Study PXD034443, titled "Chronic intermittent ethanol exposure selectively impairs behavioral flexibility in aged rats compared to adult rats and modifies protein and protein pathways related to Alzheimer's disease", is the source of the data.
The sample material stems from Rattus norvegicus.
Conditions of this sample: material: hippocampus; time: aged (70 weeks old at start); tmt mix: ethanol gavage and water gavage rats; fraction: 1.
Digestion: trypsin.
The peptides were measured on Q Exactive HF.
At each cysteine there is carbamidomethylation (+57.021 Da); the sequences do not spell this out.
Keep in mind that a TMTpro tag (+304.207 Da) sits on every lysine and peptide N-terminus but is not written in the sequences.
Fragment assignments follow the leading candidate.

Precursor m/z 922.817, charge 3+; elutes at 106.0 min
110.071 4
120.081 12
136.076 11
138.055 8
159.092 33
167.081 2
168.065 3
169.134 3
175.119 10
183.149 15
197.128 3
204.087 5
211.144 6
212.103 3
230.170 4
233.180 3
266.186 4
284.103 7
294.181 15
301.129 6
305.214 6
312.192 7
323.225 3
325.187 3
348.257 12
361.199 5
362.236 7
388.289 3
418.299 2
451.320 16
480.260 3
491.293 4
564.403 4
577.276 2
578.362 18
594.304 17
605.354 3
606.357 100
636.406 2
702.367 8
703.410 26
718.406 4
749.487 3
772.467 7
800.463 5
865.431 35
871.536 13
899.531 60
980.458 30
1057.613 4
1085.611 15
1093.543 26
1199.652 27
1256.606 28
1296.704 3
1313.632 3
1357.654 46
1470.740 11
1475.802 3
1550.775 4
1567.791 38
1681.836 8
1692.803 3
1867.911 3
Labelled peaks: 120.081 imm F; 136.076 imm Y; 159.092 imm W; 169.134 int. PV-CO; 175.119 y1; 183.149 int. PI-CO; 197.128 int. PV; 211.144 int. PI; 212.103 int. NP; 294.181 int. PPV; 301.129 int. WN; 305.214 intact tag; 312.192 int. PIT; 325.187 int. NPI; 361.199 y2; 362.236 b1; 480.260 int. PPVW; 578.362 a3; 594.304 int. PPVWN; 606.357 b3; 702.367 y5; 703.410 b4; 772.467 a5; 800.463 b5; 865.431 y6; 871.536 a6; 899.531 b6; 980.458 y7; 1057.613 a7; 1085.611 b7; 1093.543 y8; 1199.652 b8; 1256.606 y9; 1296.704 b9; 1357.654 y10; 1470.740 y11; 1550.775 y12-NH3; 1567.791 y12; 1681.836 y13; 1867.911 y14
Proposed sequence: GPFPPVWNPITYLDYNNLWR (0.99)
Mods: only the fixed ones
Theoretical neutral mass: 2765.4290 Da
Matched intensity: 86%
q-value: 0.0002
Protein match: Amine oxidase [flavin-containing] B (Maob, P19643)
Position in protein: 101-120
Organism: Rattus norvegicus
Precursor neutral mass: 2765.429 Da
Residues whose order the peaks leave open: P2-F3, N16-L18